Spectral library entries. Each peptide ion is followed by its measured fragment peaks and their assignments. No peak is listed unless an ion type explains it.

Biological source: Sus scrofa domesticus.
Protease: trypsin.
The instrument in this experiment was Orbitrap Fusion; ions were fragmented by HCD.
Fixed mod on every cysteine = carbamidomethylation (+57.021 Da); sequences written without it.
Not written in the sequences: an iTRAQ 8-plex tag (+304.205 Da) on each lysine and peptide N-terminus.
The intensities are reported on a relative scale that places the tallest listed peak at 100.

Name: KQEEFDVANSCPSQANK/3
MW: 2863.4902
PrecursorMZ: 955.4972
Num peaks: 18
305.208 12 cleaved tag
313.150 9 internal-PSQ
451.315 29 y1
497.805 16 b3 2+
548.326 9 y2-NH3
562.336 10 b4 2+
565.354 17 y2
635.858 8 b5 2+
636.391 15 y3
693.377 100 b6 2+
737.504 14 b1
742.906 19 b7 2+
764.450 7 y4
778.431 14 b8 2+
835.444 19 b9 2+
851.488 8 y5
948.539 29 y6
1385.720 9 b6
ID confidence: 99%

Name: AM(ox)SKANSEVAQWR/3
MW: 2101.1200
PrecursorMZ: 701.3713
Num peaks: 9
158.093 19 y1-NH3
175.119 100 y1
560.292 26 y4
659.365 30 y5
680.045 72 p-CH4SO 3+
790.438 28 y11 2+
875.440 23 y7
989.483 25 y8
1060.519 26 y9
ID confidence: 90%